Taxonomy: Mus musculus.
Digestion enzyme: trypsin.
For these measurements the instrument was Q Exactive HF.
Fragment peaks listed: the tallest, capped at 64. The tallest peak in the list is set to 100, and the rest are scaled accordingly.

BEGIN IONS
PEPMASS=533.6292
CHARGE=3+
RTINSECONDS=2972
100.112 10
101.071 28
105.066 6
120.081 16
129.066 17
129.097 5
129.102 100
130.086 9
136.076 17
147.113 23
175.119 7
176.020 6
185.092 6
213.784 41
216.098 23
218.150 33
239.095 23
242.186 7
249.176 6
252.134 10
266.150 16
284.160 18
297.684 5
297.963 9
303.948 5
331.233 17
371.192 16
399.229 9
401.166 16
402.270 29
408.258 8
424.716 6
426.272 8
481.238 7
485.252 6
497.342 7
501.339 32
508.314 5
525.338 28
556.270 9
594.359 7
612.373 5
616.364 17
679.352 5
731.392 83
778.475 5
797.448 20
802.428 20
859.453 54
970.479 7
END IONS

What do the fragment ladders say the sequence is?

From precursor m/z 533.6292 and charge 3+, the neutral mass comes to 1597.866 Da.

y series, C-terminal residue first, counted from water plus a proton (19.018):
y1 147.113: +128.095 = K
y2 218.150: +71.037 = A
y3 331.233: +113.083 = L/I
y4 402.270: +71.037 = A
y5 501.339: +99.069 = V
y6 616.364: +115.025 = D
y7 731.392: +115.028 = a gap consistent with D
y8 802.428: +71.036 = A
y9 859.453: +57.025 = G
MH+ exceeds the last y ion by 739.42, corresponding to residues left unassigned

b ladder, read from the N-terminal end, beginning with a proton (1.007):
b2 242.186: +241.179 = a gap, perhaps K + L/I
b4 426.272: +184.086 = a gap, perhaps P + S
b5 525.338: +99.066 = V
b6 612.373: +87.035 = S
b8 797.448: +185.075 = a gap, perhaps A + N, or G + Q

Given the precursor mass, the b ion at 612.373 and the y ion at 859.453 break bonds that are 128.05 apart: Q

These steps get as far as [241.179][184.086]VSQGA[115.028]DVALAK, leaving the gaps open. Leu and Ile weigh the same, so both are written L.

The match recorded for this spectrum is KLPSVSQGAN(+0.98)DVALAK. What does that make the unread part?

KL accounts for the 241.179 gap (calc. 241.179).
PS accounts for the 184.086 gap (calc. 184.085).
N(+0.98) accounts for the 115.028 gap (calc. 115.027).
Whole peptide: calculated 1597.868 Da, measured 1597.866.

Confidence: 99%
What each peak is: y1-H2O = 129.102, y7 = 731.392, y9 = 859.453, y2 = 218.150, y5 = 501.339, y4 = 402.270, b5 = 525.338, Q immonium = 101.071, y1 = 147.113, int. SQ = 216.098, b8 = 797.448, y8 = 802.428, int. PSV = 284.160, y6 = 616.364, int. GA = 129.066, y3 = 331.233, int. PSVS = 371.192, int. AN(+0.98)DV = 401.166, int. PSV-H2O = 266.150, y1-NH3 = 130.086, int. PSVSQG = 556.270, b8++ = 399.229, b4-H2O = 408.258, b4 = 426.272, y10-NH3 = 970.479, a5 = 497.342, b2 = 242.186, b6-H2O = 594.359, y10-H2O++ = 485.252, int. PS = 185.092, y14++ = 679.352, b6-H2O++ = 297.684, b6 = 612.373, b5-NH3 = 508.314